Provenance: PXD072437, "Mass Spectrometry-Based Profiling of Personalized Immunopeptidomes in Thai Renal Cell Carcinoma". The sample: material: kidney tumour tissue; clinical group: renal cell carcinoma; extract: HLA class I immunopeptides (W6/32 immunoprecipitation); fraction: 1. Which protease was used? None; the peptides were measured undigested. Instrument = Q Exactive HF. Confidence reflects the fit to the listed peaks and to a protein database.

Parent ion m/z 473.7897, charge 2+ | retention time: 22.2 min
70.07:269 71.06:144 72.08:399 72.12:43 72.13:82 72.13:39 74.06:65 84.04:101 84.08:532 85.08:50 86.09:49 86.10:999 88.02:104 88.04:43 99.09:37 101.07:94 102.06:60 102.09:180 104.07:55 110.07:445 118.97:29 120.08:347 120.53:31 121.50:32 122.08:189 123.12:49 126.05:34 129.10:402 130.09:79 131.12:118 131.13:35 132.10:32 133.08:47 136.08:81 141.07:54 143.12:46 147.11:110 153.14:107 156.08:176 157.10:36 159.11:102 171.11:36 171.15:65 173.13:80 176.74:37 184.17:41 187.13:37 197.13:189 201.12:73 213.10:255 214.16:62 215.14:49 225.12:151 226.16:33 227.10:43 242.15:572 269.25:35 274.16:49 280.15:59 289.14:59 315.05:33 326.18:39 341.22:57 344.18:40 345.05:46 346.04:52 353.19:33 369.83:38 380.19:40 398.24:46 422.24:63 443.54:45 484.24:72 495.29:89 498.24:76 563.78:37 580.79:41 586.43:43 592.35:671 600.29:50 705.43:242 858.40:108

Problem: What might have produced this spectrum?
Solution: LQIPPGPPK, 99%

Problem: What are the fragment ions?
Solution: y1 = 147.11, y3 = 341.22, y4 = 398.24, y5 = 495.29, y6 = 592.35, y7 = 705.43, b2 = 242.15, y1-H2O = 129.10, y1-NH3 = 130.09, b2-NH3 = 225.12, a2 = 214.16, P immonium = 70.07, Q-NH3 immonium = 84.04, K-NH3 immonium = 84.08, L/I immonium = 86.10, Q immonium = 101.07